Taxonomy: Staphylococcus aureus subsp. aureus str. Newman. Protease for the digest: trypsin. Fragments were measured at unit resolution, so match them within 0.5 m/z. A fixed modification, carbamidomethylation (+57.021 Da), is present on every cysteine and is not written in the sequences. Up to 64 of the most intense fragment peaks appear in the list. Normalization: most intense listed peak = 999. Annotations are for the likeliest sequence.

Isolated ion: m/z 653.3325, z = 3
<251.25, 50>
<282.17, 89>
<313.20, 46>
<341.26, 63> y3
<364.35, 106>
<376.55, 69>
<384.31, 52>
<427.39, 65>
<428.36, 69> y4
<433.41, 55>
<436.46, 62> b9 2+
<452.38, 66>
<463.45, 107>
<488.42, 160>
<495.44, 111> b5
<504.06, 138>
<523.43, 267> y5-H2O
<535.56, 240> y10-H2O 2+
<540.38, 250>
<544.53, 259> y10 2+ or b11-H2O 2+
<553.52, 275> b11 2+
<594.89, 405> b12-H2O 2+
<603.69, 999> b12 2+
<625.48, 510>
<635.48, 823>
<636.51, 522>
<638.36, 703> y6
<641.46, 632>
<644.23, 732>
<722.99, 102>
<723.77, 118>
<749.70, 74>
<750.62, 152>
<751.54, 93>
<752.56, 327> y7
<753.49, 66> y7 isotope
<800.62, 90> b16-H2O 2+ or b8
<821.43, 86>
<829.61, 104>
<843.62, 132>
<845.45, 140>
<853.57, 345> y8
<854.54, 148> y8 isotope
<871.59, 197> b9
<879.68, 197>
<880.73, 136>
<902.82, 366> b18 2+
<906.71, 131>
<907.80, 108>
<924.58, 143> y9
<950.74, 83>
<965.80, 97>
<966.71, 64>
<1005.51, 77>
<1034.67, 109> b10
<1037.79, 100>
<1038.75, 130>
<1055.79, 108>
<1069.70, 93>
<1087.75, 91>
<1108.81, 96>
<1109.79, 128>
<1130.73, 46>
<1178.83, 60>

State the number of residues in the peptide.
Its length is 19 residues.

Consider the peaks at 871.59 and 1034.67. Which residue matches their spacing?
Peak-to-peak difference 163.08; matches tyrosine (Y), residue mass 163.06.

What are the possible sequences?
DK[Label:13C(6)15N(2)]SGVFTGAYATNPLSGEK[Label:13C(6)15N(2)]
Estimated confidence: 99%

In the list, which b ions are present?
b5, b9, b10, b11, b12 and b18.

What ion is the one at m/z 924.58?
The peak at m/z 924.58 is the ion y9, which here means the last 9 residues (ATNPLSGEK), charge 1+.

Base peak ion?
For m/z 603.69, the assignment is b12 2+: the first 12 residues (DKSGVFTGAYAT), charge 2+.